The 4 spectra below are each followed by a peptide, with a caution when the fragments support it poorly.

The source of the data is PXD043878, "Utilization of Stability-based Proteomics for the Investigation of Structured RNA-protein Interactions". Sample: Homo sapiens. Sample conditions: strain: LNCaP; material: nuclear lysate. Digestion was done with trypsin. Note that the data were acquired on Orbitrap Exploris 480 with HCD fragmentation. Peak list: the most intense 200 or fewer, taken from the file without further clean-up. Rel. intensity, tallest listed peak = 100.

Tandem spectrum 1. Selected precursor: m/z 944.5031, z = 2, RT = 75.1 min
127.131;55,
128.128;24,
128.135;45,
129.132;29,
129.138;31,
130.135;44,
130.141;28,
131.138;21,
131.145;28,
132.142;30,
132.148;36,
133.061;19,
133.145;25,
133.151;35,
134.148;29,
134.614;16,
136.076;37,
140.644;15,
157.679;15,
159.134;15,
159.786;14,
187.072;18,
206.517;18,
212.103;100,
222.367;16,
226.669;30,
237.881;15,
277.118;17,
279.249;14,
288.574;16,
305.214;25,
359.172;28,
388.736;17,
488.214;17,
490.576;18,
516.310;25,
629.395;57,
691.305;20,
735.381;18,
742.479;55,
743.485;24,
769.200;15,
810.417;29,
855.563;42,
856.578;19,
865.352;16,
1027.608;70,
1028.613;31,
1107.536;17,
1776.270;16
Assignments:
691.305 y6
516.310 b3 +(+304.21)-PGG
629.395 b4 +L
742.479 b5 +L
855.563 b6 +L
1027.608 b8 +GD
187.072 y2-NH3
359.172 PNF internal
488.214 PNFE internal
305.214 cleaved tag
127.131 reporter
128.128 reporter
128.135 reporter
129.132 reporter
129.138 reporter
130.135 reporter
130.141 reporter
131.138 reporter
131.145 reporter
132.142 reporter
132.148 reporter
133.145 reporter
133.151 reporter
134.148 reporter
743.485 b5 iso1
1028.613 b8 iso1
Rank 1: (+304.21)-PGGLLLGDVAPNFEAN
Probability correct: 0.90

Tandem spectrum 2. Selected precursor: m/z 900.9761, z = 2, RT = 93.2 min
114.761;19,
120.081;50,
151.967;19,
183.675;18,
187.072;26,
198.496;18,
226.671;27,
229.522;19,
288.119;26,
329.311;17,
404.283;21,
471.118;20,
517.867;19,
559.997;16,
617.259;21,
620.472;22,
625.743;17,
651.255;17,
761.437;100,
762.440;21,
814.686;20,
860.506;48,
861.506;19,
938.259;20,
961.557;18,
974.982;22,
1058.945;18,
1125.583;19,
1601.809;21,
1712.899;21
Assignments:
404.283 b1 +(+304.21)-V
761.437 b4 +LED
860.506 b5 +V
961.557 b6 +T
288.119 TGE internal
120.081 imm. F
762.440 b4 iso1
861.506 b5 iso1
Rank 1: (+304.21)-VLEDVTGEEFVLF
Probability correct: 0.65
Competing matches: something else, 0.35

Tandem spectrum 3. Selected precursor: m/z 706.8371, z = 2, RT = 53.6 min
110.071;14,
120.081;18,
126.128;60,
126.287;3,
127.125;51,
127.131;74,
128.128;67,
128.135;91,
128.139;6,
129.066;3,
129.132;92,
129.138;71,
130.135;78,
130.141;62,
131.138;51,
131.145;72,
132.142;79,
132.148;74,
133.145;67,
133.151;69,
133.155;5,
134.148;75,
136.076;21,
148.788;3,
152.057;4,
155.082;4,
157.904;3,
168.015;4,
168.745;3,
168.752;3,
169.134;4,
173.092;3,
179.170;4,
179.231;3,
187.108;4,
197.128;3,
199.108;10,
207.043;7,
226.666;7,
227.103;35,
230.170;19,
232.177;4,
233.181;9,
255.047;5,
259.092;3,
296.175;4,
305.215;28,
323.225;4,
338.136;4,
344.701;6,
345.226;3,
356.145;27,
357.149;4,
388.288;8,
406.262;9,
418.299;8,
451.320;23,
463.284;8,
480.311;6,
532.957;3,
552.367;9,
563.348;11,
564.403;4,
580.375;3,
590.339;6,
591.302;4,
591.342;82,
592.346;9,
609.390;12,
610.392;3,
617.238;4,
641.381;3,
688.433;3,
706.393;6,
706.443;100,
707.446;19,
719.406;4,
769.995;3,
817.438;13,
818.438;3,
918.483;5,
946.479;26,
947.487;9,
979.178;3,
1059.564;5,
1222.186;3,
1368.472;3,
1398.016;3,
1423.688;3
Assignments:
168.015 y1 +C(+45.99)
255.047 y2 +S
406.262 b1 +(+304.21)-T
463.284 b2 +G
591.342 b3 +Q
817.438 b5 +PE
946.479 b6 +E
1059.564 b7 +L
563.348 a3
918.483 a6
338.136 PEE-H2O internal
356.145 PEE internal
305.215 cleaved tag
126.128 reporter
127.125 reporter
127.131 reporter
128.128 reporter
128.135 reporter
128.139 reporter
129.132 reporter
129.138 reporter
130.135 reporter
130.141 reporter
131.138 reporter
131.145 reporter
132.142 reporter
132.148 reporter
133.145 reporter
133.151 reporter
133.155 reporter
134.148 reporter
357.149 PEE internal iso1
592.346 b3 iso1
818.438 b5 iso1
947.487 b6 iso1
Rank 1: (+304.21)-TGQPEELVSC(+45.99)
Probability correct: 0.99

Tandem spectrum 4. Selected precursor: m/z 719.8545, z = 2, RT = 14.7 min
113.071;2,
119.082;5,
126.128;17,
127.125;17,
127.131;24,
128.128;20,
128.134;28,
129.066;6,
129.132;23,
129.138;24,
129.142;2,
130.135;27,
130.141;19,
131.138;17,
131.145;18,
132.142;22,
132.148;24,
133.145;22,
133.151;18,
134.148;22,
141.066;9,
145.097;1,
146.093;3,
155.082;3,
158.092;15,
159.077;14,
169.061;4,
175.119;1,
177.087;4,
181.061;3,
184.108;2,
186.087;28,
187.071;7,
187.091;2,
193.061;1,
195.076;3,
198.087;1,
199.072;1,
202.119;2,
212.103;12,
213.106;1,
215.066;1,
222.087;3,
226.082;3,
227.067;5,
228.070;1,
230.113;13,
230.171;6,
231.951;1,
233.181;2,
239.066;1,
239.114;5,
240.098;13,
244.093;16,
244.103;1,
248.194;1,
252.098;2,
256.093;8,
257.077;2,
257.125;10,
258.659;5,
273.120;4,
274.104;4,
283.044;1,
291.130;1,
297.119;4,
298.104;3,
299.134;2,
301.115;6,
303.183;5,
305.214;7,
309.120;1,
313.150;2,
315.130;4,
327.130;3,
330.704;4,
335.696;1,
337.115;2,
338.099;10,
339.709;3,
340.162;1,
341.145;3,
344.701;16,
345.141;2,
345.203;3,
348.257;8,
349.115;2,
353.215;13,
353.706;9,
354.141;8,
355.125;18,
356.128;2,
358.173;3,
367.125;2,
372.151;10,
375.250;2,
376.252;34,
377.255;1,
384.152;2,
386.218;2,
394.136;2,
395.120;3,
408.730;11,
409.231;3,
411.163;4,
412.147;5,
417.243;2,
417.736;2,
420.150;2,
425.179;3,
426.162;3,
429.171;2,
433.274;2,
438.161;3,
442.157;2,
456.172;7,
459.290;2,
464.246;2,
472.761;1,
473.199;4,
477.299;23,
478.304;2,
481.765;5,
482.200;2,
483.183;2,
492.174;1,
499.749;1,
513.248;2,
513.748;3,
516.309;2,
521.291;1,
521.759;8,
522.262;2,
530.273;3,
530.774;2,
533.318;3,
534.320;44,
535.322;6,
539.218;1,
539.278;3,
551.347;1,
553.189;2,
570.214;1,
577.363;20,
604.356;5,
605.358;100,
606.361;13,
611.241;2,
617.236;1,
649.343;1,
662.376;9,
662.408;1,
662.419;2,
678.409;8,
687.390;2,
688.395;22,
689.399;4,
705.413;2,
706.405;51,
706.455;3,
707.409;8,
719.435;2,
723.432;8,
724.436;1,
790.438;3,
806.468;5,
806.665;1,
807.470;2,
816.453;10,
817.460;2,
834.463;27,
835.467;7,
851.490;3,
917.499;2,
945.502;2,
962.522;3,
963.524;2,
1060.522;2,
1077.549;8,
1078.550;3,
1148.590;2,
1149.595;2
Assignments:
177.087 y2 +AS
291.130 y3 +N
376.252 b1 +(+304.21)-A
477.299 b2 +T
534.320 b3 +G
605.358 b4 +A
706.405 b5 +T
834.463 b6 +Q
962.522 b7 +Q
1077.549 b8 +D
1148.590 b9 +A
159.077 y2-H2O
273.120 y3-H2O
274.104 y3-NH3
345.141 y4-NH3
459.290 b2-H2O
516.309 b3-H2O
688.395 b5-H2O
816.453 b6-H2O
945.502 b7-NH3
1060.522 b8-NH3
348.257 a1
577.363 a4
678.409 a5
806.468 a6
129.066 GA internal
158.092 AN-CO internal
186.087 AN internal
187.071 DA internal
202.119 TQ-CO internal
212.103 TQ-H2O internal
230.113 TQ internal
244.093 QD internal
257.125 QQ internal
301.115 DAN internal
315.130 QDA internal
340.162 TQQ-H2O internal
358.173 TQQ internal
372.151 QQD internal
429.171 QDAN internal
473.199 TQQD internal
305.214 cleaved tag
126.128 reporter
127.125 reporter
127.131 reporter
128.128 reporter
128.134 reporter
129.132 reporter
129.138 reporter
129.142 reporter
130.135 reporter
130.141 reporter
131.138 reporter
131.145 reporter
132.142 reporter
132.148 reporter
133.145 reporter
133.151 reporter
134.148 reporter
187.091 AN internal iso1
213.106 TQ-H2O internal iso1
377.255 b1 iso1
478.304 b2 iso1
535.322 b3 iso1
606.361 b4 iso1
689.399 b5-H2O iso1
707.409 b5 iso1
807.470 a6 iso1
817.460 b6-H2O iso1
835.467 b6 iso1
963.524 b7 iso1
1078.550 b8 iso1
1149.595 b9 iso1
Rank 1: (+304.21)-ATGATQQDANAS
Probability correct: 0.99